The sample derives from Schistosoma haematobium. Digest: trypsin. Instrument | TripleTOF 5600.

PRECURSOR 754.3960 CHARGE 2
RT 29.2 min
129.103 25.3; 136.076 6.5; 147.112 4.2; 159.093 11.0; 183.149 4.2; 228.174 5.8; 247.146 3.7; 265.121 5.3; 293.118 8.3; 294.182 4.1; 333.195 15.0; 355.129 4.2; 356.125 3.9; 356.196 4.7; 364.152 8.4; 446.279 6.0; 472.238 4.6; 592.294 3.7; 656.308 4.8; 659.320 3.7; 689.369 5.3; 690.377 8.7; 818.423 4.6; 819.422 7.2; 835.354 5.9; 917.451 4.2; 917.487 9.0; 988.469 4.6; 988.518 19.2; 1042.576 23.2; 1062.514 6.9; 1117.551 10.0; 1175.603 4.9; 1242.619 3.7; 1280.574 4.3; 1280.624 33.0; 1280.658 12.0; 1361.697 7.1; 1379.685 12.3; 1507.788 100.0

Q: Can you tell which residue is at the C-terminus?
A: It is lysine (K).

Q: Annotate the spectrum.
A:
y1-H2O: 129.103
imm Y: 136.076
y1: 147.112
imm W: 159.093
b2: 228.174
internal YE-CO: 265.121
internal YE: 293.118
y2: 333.195
internal YEA: 364.152
y3: 446.279
y5: 689.369
b6: 690.377
y6: 818.423
b7: 819.422
y7: 917.487
y8: 988.518
b9: 1062.514
y9: 1117.551
b10: 1175.603
y10: 1280.624
b11: 1361.697
y11: 1379.685
p: 1507.788

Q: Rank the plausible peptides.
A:
1. KVYEAVEQDLWK, probability 0.99